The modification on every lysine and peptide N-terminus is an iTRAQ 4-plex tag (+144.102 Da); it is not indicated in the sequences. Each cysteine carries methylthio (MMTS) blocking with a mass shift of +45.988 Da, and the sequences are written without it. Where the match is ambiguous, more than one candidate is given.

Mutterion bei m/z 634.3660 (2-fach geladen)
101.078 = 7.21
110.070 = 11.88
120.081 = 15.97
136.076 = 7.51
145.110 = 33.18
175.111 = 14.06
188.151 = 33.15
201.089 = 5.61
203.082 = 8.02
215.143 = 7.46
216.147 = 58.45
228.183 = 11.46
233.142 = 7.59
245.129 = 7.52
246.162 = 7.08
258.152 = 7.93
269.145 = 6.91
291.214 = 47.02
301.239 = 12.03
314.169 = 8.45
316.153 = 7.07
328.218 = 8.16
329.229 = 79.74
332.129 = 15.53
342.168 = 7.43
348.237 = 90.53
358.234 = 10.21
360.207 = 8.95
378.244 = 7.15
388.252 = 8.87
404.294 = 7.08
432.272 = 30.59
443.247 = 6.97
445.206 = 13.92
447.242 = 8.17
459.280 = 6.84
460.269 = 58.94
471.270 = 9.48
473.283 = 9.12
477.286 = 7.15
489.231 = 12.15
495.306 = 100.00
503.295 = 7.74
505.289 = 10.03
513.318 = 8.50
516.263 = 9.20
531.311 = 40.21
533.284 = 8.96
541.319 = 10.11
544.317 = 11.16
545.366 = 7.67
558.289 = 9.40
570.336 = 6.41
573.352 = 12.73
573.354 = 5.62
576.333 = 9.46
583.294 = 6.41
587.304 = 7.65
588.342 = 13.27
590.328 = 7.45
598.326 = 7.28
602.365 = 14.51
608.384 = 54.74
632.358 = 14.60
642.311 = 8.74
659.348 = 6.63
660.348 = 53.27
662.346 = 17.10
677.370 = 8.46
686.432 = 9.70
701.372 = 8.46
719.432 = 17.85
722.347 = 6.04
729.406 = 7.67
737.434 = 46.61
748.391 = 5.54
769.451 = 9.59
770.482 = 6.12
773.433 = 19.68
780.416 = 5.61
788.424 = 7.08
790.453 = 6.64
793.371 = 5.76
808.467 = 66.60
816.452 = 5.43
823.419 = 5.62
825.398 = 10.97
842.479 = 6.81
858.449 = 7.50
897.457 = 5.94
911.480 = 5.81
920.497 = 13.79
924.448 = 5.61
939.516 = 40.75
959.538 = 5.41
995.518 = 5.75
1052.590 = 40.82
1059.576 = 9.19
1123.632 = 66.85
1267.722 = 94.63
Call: ALMAELFGK 99%
Modified residues: only the fixed ones
Molecular formula: C53[13C]6H98N12[15N]2O14S
Theoretical neutral mass: 1266.7250 Da
Intensity explained: 63%
Cleavages seen: 8 of 8
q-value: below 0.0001
Fragment matches: 291.21 y1, 348.24 y2, 495.31 y3, 608.38 y4, 737.43 y5, 808.47 y6, 939.52 y7, 1052.59 y8, 216.15 b1, 329.23 b2, 460.27 b3, 531.31 b4, 660.35 b5, 773.43 b6, 920.50 b7, 719.43 y5-H2O, 790.45 y6-H2O, 188.15 a1, 301.24 a2, 432.27 a3, 632.36 a5, 1267.72 p, 203.08 int MA, 245.13 int LM, 314.17 int AEL, 332.13 int MAE, 120.08 immonium F, 145.11 cleaved tag

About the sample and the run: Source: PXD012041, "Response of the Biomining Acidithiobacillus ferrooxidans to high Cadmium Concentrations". The specimen is from Acidithiobacillus ferrooxidans ATCC 53993. Sample details: strain: ATCC 53993; material: cells; itraq mix: control (114), adapted to 100 mM CdSO4 (115), 60 min shock in 75 mM CdSO4 (116). Enzyme used for proteolysis: trypsin. Which instrument? TripleTOF 5600.